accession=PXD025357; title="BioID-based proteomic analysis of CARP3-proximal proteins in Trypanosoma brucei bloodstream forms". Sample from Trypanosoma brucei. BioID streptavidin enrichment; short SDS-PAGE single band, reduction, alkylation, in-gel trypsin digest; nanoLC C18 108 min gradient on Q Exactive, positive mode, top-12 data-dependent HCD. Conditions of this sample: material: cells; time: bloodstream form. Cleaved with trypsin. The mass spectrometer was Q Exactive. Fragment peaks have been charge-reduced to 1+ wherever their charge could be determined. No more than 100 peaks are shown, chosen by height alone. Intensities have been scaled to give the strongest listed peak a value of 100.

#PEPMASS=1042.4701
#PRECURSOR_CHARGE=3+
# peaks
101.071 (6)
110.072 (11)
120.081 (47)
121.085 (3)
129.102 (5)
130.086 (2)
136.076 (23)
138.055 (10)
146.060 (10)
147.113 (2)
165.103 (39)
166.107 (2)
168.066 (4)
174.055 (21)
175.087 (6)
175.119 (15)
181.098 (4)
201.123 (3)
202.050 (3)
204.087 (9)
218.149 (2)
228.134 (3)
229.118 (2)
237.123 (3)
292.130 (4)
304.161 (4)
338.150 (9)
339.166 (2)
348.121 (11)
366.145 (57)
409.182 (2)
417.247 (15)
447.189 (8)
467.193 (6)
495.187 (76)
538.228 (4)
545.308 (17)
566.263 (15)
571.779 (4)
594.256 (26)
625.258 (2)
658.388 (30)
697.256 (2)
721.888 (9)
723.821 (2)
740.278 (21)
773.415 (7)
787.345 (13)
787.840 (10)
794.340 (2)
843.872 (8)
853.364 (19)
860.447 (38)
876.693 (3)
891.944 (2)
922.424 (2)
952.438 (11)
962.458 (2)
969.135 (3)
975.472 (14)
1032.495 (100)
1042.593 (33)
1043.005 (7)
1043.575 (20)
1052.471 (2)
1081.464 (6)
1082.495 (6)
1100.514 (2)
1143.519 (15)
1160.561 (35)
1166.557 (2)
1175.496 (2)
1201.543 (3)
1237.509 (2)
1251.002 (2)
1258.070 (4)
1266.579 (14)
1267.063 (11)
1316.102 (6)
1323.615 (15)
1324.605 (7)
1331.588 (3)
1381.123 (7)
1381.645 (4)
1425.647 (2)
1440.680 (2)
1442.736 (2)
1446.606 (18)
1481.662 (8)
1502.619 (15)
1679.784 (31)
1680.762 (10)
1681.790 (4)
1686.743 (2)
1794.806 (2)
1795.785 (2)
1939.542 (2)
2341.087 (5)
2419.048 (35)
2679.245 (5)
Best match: FW(+31.99)EVISDEHGVDPTGTYQGDSDLQLER
Probability correct: 90%
Modifications: dioxidation on W2
Elemental formula: C135H197N35O51
Theoretical neutral mass: 3124.3898 Da
Backbone bonds with an ion: 18 of 26
Protein match: Tubulin beta chain (TB927.1.2330, Q4GYY6)
Protein positions: 20-46
Organism: Trypanosoma brucei
Observed mass: 3124.388 Da
Peak annotations: 175.12 -> y1, 304.16 -> y2, 417.25 -> y3, 545.31 -> y4, 658.39 -> y5, 773.42 -> y6, 860.45 -> y7, 975.47 -> y8, 1032.50 -> y9, 1160.56 -> y10, 1323.62 -> y11, 1679.78 -> y15, 1794.81 -> y16, 2419.05 -> y22, 1266.58 -> y23++, 1316.10 -> y24++, 366.15 -> b2, 495.19 -> b3, 594.26 -> b4, 1175.50 -> b9, 1331.59 -> b11, 1446.61 -> b12, 723.82 -> b12++, 1143.52 -> y10-NH3, 571.78 -> y10-H2O++, 1258.07 -> y23-NH3++, 338.15 -> a2, 467.19 -> a3, 566.26 -> a4, 201.12 -> int(IS), 229.12 -> int(EV), 292.13 -> int(YQ), 348.12 -> int(W(+31.99)E), 409.18 -> int(HGVD), 447.19 -> int(W(+31.99)EV), 101.07 -> imm Q, 110.07 -> imm H, 120.08 -> imm F, 136.08 -> imm Y, 121.09 -> imm F isotope